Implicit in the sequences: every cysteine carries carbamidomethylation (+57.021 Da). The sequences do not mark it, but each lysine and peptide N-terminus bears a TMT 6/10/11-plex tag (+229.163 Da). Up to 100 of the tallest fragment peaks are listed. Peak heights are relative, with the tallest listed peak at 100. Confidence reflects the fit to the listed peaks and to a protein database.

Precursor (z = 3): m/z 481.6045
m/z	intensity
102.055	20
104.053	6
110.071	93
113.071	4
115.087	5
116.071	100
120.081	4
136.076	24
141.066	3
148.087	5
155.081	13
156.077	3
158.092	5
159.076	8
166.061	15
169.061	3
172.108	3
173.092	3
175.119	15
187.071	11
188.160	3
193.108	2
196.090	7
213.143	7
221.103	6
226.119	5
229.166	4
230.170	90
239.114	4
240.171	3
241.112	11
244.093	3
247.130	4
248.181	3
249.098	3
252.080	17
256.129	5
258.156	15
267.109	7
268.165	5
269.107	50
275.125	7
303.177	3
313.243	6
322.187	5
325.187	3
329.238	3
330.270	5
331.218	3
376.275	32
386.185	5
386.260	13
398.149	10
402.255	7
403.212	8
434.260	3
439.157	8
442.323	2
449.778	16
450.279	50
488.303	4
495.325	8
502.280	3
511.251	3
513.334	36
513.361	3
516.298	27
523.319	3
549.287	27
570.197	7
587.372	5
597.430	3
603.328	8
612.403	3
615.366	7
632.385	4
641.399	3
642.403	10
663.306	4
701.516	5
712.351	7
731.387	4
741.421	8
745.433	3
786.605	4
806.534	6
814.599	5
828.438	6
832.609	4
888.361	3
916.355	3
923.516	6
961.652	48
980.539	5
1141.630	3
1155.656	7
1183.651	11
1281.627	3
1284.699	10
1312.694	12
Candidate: TANVPQTVPMR
Estimated confidence: very likely, 90%
Modified residues: only the fixed ones | Molecular formula: C59[13C]4H108N17[15N]O18S | Precursor error: +0.2 ppm | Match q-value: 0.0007 | Protein's organism: Homo sapiens
What each peak is: 104.053 Imm-M, 158.092 y1-17, 175.119 y1, 230.170 tag ion, 331.218 b1, 386.185 y3-17, 402.255 b2, 403.212 y3, 488.303 a3, 502.280 y4, 516.298 b3, 587.372 a4, 603.328 y5, 615.366 b4, 731.387 y6, 828.438 y7, 923.516 b7-18

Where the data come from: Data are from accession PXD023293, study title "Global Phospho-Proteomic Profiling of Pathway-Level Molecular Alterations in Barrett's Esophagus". The biological material was derived from Homo sapiens. Conditions of this sample: material: esophageal biopsy; multiplexed: Barrett's esophagus, paired adjacent normal and non-Barrett's control biopsies. Digestion enzyme: trypsin. Source instrument: Q Exactive HF-X. The software merged each recognised isotope cluster into one peak at charge 1.